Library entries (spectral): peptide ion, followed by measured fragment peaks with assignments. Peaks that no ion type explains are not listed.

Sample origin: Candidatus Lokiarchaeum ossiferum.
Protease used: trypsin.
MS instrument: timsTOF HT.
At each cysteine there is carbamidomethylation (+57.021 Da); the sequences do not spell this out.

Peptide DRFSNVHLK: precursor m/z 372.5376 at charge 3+
397.2542(0.15)(y3) 419.2009(0.05)(b3) 428.7025(0.16)(b7^2) 478.2411(0.27)(a4) 488.2258(0.14)(b4-H2O) 506.2336(0.13)(b4)
610.3732(0.12)(y5) 620.2775(1.00)(b5)
Confidence: fairly high